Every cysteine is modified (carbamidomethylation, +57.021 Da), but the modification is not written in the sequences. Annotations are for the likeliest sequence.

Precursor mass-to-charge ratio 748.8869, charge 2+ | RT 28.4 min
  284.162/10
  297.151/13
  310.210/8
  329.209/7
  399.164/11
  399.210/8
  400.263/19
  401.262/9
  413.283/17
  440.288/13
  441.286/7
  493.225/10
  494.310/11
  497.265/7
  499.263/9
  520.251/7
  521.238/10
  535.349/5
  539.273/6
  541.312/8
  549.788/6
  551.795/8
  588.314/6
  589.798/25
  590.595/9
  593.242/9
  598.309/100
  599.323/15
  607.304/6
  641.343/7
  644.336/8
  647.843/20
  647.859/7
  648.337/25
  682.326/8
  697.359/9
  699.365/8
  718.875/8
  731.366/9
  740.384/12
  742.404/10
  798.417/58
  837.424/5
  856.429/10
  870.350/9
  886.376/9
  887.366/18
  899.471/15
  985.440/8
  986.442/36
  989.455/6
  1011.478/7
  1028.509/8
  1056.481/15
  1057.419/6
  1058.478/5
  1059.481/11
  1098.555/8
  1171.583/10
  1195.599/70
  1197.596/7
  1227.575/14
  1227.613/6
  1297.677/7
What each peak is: 400.263 -> y3, 798.417 -> y6, 899.471 -> y7, 1098.555 -> y9, 549.788 -> y9²⁺, 1195.599 -> y10, 647.843 -> y11²⁺, 598.309 -> b6, 699.365 -> b7, 589.798 -> y10-NH3²⁺, 284.162 -> b3-H2O, 682.326 -> b7-NH3, 740.384 -> precursor-NH3²⁺, 297.151 -> internal PAQ, 399.164 -> internal PWD
Proposed peptides:
- TTVPAQTPWDKPR (99%)
PTMs: none
Elemental formula: C67H105N19O20
Calculated monoisotopic mass: 1495.7783 Da
Mass error: -12.7 ppm
Explained intensity: 45%
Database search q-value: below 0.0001

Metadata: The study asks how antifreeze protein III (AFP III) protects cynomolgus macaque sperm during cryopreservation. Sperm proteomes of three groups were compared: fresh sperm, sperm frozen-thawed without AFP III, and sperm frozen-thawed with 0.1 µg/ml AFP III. The digesting enzyme was trypsin. Instrument: timsTOF Pro.